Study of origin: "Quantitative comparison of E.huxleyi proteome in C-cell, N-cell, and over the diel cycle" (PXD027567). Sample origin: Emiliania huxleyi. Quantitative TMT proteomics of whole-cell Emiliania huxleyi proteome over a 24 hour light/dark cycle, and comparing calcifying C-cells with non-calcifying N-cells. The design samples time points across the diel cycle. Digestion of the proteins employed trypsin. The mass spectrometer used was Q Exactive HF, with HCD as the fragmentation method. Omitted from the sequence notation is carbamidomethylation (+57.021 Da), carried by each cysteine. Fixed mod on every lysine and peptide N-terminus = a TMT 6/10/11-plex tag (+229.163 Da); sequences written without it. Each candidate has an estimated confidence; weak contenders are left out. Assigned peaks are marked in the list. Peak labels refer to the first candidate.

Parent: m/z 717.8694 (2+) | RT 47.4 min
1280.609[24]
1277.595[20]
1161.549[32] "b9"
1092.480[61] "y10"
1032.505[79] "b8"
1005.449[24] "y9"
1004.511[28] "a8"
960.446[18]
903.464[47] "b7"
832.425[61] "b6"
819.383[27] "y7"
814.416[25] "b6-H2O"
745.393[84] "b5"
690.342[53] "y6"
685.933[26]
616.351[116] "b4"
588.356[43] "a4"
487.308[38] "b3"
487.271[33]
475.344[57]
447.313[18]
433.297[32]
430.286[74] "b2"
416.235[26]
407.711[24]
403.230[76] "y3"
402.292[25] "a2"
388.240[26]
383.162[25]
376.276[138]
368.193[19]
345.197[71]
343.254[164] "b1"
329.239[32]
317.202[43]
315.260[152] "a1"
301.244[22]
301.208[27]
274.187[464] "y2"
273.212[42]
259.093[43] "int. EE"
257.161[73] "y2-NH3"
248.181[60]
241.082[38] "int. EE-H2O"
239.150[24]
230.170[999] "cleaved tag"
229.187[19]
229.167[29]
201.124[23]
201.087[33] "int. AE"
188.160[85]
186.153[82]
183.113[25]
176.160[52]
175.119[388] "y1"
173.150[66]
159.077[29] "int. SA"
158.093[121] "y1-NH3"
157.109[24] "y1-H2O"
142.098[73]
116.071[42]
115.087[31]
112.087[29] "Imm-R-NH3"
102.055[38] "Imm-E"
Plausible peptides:
* LSGEESAEEVR (99%)
Precursor error: +2.9 ppm
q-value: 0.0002
Precursor neutral mass: 1433.724 Da
Order taken from the database: none